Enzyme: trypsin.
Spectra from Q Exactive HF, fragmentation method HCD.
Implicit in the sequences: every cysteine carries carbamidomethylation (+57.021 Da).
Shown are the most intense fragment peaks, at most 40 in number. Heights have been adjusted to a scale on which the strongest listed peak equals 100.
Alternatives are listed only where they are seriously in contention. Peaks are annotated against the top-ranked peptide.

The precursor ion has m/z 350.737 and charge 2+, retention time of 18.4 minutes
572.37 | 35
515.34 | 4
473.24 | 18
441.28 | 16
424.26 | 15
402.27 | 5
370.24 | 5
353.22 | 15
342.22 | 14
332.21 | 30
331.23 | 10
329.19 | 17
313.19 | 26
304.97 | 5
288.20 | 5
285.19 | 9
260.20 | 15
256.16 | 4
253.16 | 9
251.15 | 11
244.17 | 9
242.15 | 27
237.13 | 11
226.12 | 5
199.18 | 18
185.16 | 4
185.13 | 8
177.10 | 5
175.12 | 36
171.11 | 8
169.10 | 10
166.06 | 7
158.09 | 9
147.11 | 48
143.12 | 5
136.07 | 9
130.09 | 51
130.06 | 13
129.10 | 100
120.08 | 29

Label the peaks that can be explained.
y1-H2O = 129.10; y1-NH3 = 130.09; y1 = 147.11; y6 = 572.37; internal GLA = 242.15; internal GLAA = 313.19; b5 = 441.28; y2 = 260.20; b4-NH3 = 353.22; b5-NH3 = 424.26; parent-NH3^2+ = 342.22; y3 = 331.23; b2-NH3 = 169.10; b4 = 370.24; y4 = 402.27; internal LAA = 256.16

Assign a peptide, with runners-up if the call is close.
KGLAALK [confident]